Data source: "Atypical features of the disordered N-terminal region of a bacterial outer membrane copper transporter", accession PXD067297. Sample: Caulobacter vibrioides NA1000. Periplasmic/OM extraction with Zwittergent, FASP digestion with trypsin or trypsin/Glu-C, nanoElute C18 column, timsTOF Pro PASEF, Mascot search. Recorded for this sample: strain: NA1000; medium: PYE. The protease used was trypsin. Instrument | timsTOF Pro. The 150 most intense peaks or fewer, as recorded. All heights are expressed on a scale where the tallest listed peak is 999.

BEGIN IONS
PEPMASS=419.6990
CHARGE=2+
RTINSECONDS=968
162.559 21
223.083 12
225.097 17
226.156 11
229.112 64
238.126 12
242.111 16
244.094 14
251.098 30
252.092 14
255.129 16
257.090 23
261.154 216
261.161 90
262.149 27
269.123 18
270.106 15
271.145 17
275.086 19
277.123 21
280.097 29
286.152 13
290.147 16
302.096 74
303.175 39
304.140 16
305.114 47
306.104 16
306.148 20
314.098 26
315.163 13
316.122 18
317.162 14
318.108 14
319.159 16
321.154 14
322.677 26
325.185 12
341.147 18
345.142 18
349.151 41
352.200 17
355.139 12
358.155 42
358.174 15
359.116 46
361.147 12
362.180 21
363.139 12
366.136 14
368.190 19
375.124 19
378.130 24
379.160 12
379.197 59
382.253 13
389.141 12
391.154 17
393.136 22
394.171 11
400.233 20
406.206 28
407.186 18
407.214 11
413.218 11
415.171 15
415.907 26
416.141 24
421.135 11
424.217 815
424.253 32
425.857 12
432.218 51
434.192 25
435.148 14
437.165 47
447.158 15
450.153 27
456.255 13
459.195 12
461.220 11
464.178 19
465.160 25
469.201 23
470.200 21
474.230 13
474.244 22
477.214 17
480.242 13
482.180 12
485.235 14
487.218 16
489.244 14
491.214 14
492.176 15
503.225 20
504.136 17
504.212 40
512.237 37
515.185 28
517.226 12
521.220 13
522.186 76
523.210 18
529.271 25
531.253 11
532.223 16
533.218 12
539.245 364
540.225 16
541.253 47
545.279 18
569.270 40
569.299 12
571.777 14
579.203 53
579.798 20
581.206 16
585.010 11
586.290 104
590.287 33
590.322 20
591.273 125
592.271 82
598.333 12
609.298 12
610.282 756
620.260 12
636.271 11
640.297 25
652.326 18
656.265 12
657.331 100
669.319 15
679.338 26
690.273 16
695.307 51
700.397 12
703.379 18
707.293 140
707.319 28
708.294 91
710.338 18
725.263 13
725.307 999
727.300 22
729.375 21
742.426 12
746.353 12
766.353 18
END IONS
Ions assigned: 261.154 is y3, 302.096 is internal DAD, 393.136 is internal DYGG, 406.206 is y4-18, 407.186 is y4-17, 424.217 is y4, 465.160 is internal DADY, 539.245 is y5, 610.282 is y6, 707.293 is y7-18, 708.294 is y7-18 M+1, 725.307 is y7
Leading candidate: LDADYGGK
Probability correct: 99%
Chemical formula: C36H55N9O14; Intensity explained: 52%; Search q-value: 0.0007; Stretches of unproven order: G6-K8